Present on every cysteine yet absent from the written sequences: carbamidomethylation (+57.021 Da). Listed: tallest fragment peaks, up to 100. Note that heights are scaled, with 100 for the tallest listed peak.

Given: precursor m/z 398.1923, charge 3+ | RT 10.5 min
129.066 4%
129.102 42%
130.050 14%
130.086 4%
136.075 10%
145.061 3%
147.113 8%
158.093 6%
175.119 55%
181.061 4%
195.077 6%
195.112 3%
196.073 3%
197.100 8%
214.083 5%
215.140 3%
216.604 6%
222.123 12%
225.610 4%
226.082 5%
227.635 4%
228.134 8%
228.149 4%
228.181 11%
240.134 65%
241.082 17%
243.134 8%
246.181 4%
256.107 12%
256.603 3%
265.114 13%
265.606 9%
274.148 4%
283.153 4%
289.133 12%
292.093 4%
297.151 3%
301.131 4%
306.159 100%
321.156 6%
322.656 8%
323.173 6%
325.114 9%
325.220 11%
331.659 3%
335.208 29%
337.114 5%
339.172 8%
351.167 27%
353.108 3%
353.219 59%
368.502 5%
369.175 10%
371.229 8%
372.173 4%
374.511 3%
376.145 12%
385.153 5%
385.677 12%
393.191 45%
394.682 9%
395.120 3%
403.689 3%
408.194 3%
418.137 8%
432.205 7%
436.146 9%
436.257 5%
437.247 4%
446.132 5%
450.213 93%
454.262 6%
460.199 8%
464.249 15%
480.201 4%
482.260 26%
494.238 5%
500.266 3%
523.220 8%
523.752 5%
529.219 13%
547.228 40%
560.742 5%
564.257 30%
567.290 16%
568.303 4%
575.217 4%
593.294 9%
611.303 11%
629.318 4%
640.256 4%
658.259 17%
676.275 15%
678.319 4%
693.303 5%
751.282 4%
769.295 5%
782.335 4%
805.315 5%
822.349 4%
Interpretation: EKIEENGSMR (confidence 0.99)
Modifications: none
Molecular formula: C47H81N15O19S
Theoretical neutral mass: 1191.5554 Da
Mass error: -0.3 ppm
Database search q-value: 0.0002
Neutral mass: 1191.555 Da
Order not shown by the fragments: E1-I3
Marked peaks:
y1	175.12
y2	306.16
y3	393.19
y3(2+)	197.10
y4	450.21
y4(2+)	225.61
y5	564.26
y6	693.30
y7	822.35
b3	371.23
b4	500.27
b5	629.32
y1-NH3	158.09
y2-NH3	289.13
y4-H2O	432.21
y4-H2O(2+)	216.60
y5-NH3	547.23
y6-NH3	676.28
y7-NH3	805.32
y9-NH3(2+)	523.75
b2-H2O	240.13
b3-H2O	353.22
b4-H2O	482.26
b5-H2O	611.30
int GS	145.06
int IE-CO	215.14
int IE	243.13

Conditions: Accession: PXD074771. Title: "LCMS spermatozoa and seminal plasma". Origin (species): Equus caballus. Paired proteomic comparison of seminal plasma and spermatozoa fractions obtained from the same ejaculates of adult stallions. The aim is to compare abundance-based functional specialization between the two semen compartments. Sample conditions: material: seminal plasma. Digest: trypsin. Spectra were acquired by HCD fragmentation; the instrument was Q Exactive HF.